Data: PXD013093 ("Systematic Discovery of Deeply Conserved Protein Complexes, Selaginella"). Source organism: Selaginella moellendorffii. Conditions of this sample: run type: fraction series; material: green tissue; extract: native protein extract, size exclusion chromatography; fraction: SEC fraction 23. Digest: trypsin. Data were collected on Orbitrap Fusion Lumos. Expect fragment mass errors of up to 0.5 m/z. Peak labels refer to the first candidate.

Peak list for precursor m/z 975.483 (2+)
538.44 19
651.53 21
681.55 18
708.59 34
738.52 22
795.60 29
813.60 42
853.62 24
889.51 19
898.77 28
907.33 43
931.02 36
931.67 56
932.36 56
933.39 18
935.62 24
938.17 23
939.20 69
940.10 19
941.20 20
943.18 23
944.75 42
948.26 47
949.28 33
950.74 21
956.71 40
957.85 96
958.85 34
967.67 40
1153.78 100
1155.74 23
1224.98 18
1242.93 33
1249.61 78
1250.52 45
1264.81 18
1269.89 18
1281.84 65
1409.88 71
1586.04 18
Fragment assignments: 681.55 b6, 708.59 y7, 795.60 y8 or b7, 1155.74 y11 or b10, 1224.98 b11-18, 1242.93 b11, 1269.89 y12
Match: FLHALVNWSSSPSTTTTT - very low, 25%
Precursor neutral mass: 1948.951 Da